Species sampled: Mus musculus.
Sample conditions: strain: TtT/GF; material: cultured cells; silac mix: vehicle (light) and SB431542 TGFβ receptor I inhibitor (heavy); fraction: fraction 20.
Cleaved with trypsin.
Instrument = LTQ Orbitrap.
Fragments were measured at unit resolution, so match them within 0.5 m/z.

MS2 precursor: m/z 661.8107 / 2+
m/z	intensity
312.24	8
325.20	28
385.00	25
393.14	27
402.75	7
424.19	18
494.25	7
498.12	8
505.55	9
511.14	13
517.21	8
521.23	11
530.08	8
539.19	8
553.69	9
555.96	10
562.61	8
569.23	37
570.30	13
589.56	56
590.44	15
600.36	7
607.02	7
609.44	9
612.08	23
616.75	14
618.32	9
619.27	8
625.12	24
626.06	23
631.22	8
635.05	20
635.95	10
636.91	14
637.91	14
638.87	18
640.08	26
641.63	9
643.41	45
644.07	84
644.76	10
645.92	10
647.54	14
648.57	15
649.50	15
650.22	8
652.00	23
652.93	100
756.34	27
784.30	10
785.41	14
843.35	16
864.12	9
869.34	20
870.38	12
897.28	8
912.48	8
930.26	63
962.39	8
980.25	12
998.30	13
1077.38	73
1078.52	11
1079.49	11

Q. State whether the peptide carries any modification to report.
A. Yes. The peptide carries the following: a heavy SILAC label on R13.

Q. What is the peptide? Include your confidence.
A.
  NMFSSSGTSVSGR[Label:13C(6)] (prob. 99%)

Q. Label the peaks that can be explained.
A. y3 = 325.20 | b3 = 393.14 | y4 = 424.19 | y5-NH3 = 494.25 | y5 = 511.14 | y6 = 612.08 | parent-H2O++ = 652.93 | y8 = 756.34 | y9 = 843.35 | y10 = 930.26 | b10 = 998.30 | y11 = 1077.38 | y11 13C = 1078.52

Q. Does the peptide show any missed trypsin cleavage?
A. None present.

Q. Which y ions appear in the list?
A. y3, y4, y5, y6, y8, y9, y10 and y11.

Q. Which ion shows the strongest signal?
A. Peak at m/z 652.93, assigned parent-H2O++: the whole peptide after loss of water.